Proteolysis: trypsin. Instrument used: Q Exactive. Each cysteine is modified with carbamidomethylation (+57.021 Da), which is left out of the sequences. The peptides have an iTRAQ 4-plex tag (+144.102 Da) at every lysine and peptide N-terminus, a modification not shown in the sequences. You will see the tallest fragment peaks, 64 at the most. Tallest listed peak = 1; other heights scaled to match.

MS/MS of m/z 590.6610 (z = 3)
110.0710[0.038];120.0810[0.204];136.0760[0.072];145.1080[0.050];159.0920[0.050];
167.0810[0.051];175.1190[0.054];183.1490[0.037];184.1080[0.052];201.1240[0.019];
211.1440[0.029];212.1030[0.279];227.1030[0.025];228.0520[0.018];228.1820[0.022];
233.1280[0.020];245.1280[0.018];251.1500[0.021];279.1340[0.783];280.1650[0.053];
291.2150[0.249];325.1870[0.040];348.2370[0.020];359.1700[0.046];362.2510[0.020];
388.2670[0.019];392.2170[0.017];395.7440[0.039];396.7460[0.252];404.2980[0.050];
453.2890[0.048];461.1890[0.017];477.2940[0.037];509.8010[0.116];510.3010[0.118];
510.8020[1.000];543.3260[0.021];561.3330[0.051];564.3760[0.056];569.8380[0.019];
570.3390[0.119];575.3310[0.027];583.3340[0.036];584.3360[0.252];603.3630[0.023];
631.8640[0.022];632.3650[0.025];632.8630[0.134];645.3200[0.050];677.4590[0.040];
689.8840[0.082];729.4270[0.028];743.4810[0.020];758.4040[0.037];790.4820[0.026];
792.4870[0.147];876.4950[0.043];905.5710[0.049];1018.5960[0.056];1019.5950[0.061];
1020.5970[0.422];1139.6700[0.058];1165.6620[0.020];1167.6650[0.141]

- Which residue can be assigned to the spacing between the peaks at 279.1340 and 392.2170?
  The match is leucine or isoleucine (L/I): gap 113.0830, residue mass 113.0841.

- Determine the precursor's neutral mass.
  Applying (m/z − 1.00728) × 3 yields 1768.961 Da.

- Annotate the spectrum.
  {"120.0810": "immonium F", "136.0760": "immonium Y", "145.1080": "cleaved tag", "183.1490": "int. LP-CO", "184.1080": "int. PN-CO", "211.1440": "int. LP", "212.1030": "int. PN", "245.1280": "int. FP", "279.1340": "y2", "325.1870": "int. PNL", "359.1700": "int. FPN", "392.2170": "y3", "396.7460": "b4++", "453.2890": "b5++", "510.8020": "b6++", "564.3760": "b2", "575.3310": "b7-H2O++", "584.3360": "b7++", "632.8630": "b8++", "677.4590": "b3", "689.8840": "b9++", "792.4870": "b4", "905.5710": "b5", "1020.5970": "b6", "1139.6700": "a7", "1167.6650": "b7"}

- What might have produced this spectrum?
  1. FKLDLDFPNLPY | 99%

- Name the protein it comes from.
  Glutathione S-transferase Mu 5 (Gstm5, P48774), residues 54 to 65 (other genes whose proteins hold it: 1).

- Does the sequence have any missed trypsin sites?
  Yes, 1; the enzyme did not cut after K2.

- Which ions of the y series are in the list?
  y2 and y3.

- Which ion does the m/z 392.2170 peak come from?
  The signal at m/z 392.2170 corresponds to y3, namely the last 3 residues (LPY), charge 1+.